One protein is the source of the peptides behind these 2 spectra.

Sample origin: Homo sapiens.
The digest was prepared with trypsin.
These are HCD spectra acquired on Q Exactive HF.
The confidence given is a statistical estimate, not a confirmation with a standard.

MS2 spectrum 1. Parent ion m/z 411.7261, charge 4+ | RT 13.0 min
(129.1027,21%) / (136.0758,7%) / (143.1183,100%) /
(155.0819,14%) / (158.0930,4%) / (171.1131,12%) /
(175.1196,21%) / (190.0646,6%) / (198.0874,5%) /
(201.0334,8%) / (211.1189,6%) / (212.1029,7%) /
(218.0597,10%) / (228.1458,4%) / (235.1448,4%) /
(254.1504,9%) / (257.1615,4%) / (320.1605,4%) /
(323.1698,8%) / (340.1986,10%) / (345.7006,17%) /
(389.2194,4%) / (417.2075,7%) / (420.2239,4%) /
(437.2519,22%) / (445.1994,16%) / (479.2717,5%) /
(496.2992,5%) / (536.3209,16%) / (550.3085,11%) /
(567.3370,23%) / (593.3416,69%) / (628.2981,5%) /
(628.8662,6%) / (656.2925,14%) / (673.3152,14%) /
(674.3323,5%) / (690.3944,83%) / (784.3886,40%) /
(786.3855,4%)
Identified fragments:
* 136.0758 = Imm-Y
* 143.1183 = a2
* 155.0819 = int(PG)
* 158.0930 = y1-NH3
* 171.1131 = b2
* 175.1196 = y1
* 190.0646 = int(GC(cam)-CO)
* 212.1029 = int(PN)
* 218.0597 = int(GC(cam))
* 228.1458 = int(AR)
* 254.1504 = int(PGV)
* 257.1615 = y2-NH3
* 320.1605 = int(GVY)
* 340.1986 = int(PNK)
* 345.7006 = y6^2
* 420.2239 = y3-NH3
* 437.2519 = y3
* 445.1994 = int(GC(cam)AR)
* 496.2992 = int(RPNK)
* 536.3209 = y4
* 593.3416 = y5
* 628.8662 = y11^2
* 690.3944 = y6
Peptide candidates:
#1 GLGC(cam)ARPNKPGVYVR: almost certain

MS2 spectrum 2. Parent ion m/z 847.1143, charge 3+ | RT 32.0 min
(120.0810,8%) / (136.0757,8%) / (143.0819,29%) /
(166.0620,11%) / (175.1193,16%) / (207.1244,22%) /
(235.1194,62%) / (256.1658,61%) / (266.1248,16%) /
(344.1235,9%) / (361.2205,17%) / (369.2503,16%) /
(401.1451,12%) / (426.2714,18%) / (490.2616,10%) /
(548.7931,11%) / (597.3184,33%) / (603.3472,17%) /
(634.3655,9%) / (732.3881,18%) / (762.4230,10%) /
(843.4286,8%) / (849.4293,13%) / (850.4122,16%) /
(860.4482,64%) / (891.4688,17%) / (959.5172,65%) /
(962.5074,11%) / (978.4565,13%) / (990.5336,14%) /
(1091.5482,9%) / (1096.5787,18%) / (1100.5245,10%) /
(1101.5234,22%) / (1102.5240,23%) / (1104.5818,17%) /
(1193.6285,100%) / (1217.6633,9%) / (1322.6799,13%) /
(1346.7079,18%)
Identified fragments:
* 143.0819 = b1
* 175.1193 = y1
* 207.1244 = int(PH-CO)
* 235.1194 = int(PH)
* 256.1658 = b2
* 266.1248 = int(HQ)
* 361.2205 = y3
* 369.2503 = b3
* 426.2714 = b4
* 490.2616 = y4
* 548.7931 = y9^2
* 597.3184 = y10^2
* 603.3472 = y5
* 634.3655 = b6
* 732.3881 = y6
* 762.4230 = b7
* 843.4286 = y7-NH3
* 860.4482 = y7
* 891.4688 = b8
* 959.5172 = y8
* 990.5336 = b9
* 1096.5787 = y9
* 1104.5818 = b10
* 1193.6285 = y10
* 1217.6633 = b11
* 1322.6799 = y11
* 1346.7079 = b12
Peptide candidates:
#1 (carb)-VILGAHQEVNLEPHVQEIEVSR: highly likely

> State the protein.
Plasminogen (PLG, P00747).

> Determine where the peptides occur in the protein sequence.
VILGAHQEVNLEPHVQEIEVSR (635-656), GLGCARPNKPGVYVR (781-795).

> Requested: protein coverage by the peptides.
37 of 810 residues covered (5%).